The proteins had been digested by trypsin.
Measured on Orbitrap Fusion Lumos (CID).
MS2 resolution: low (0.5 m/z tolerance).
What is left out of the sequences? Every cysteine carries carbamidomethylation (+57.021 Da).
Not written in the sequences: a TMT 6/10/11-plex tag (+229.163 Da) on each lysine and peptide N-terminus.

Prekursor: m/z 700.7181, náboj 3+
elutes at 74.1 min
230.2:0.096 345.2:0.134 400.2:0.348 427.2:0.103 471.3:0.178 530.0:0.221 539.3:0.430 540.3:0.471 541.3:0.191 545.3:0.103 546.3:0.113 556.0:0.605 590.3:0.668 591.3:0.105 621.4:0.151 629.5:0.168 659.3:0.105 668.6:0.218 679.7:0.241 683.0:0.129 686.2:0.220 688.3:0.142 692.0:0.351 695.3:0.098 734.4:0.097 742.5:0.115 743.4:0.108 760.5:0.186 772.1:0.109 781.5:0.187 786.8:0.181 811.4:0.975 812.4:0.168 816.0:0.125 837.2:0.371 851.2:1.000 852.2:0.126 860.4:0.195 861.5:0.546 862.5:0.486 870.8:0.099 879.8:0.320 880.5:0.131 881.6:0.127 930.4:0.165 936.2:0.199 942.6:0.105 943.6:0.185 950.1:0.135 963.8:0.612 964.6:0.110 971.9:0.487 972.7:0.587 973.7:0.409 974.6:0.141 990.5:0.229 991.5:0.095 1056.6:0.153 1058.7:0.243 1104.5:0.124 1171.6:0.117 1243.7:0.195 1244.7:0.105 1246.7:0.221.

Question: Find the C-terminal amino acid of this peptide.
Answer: It is arginine (R).

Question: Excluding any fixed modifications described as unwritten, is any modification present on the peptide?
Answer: No, none.

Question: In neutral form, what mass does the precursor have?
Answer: Multiplying (m/z − 1.00728) by 3 gives a neutral mass of 2099.132 Da.

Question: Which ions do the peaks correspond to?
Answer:
400.2: y3 +PQR
556.0: y10^2
772.1: y14^2
879.8: y16^2 +QS
471.3: b2 +LQ
629.5: b4 +SA
760.5: b5 +M
861.5: b6 +T
990.5: b7 +E
1104.5: b9 +GG
786.8: b13^2
851.2: b14^2 +E
963.8: b16^2 +PQ
540.3: b3-18
742.5: b5-18
541.3: b3-18 isotope
991.5: b7 isotope

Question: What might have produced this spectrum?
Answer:
- LQSAMTEGGVVLREPQR, probability 99%

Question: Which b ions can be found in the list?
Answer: b2, b4, b5, b6, b7, b9, b13, b14 and b16.

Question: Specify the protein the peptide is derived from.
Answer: Large ribosomal subunit protein uL18m (MRPL18, Q9H0U6), residues 161 to 177.

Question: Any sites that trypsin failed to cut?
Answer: missed=1; after R13.

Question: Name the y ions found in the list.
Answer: y3, y10, y14 and y16.